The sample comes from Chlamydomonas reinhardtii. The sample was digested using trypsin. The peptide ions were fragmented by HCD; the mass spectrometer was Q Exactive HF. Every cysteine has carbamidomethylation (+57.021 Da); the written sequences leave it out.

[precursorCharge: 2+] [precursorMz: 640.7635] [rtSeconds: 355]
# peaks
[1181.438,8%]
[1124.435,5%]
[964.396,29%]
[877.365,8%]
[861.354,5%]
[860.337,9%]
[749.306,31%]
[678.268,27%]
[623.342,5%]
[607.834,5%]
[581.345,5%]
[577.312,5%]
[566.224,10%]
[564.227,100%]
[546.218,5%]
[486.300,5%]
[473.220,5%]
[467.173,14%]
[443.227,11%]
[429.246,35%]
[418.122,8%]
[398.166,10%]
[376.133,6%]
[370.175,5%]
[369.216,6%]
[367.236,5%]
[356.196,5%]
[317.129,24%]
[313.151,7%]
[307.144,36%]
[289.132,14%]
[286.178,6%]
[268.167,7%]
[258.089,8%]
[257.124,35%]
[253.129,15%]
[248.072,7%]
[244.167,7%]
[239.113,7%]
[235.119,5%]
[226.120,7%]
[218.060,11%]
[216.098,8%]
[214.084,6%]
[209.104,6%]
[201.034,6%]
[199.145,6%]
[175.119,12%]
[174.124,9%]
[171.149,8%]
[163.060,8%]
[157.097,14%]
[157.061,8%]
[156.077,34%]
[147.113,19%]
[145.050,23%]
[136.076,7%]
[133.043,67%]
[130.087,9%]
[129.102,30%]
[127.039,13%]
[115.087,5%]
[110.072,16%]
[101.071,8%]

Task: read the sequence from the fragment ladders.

The precursor is at m/z 640.7635, its charge is 2+, and its neutral mass is 1279.512 Da.

We read the y series from the C-terminus, starting from water plus a proton (19.018):
y1 147.113: +128.095 = K
y2 307.144: +160.031 = C(+57.02)
y3 467.173: +160.029 = C(+57.02)
y4 564.227: +97.054 = P
y5 678.268: +114.041 = N
y6 749.306: +71.038 = A
y7 877.365: +128.059 = Q
y8 964.396: +87.031 = S
y9 1124.435: +160.039 = C(+57.02)
y10 1181.438: +57.003 = G
MH+ minus the last y ion: 99.08 = V

The b ions, taken from the N-terminus, build up from a proton (1.007):
b 157.097: +156.090 = a gap (could be R, or G + V, in either order)
b 317.129: +160.032 = C(+57.02)

Peptide match VGCSQANPCCK; calc. mass 1279.511 Da.

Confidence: very strong
Ion assignments: 147.113 is y1+ +K, 307.144 is y2+ +C, 467.173 is y3+ +C, 564.227 is y4+ +P, 678.268 is y5+ +N, 749.306 is y6+ +A, 877.365 is y7+ +Q, 964.396 is y8+ +S, 1124.435 is y9+ +C, 1181.438 is y10+ +G, 157.097 is b2+ +VG, 317.129 is b3+ +C, 130.087 is y1-NH3+, 546.218 is y4-H2O+, 860.337 is y7-NH3+, 129.102 is a2+, 289.132 is a3+, 216.098 is internal SQ, 218.060 is internal GC, 248.072 is internal CS, 258.089 is internal PC, 418.122 is internal PCC, 101.071 is immonium Q, 133.043 is immonium C(cam)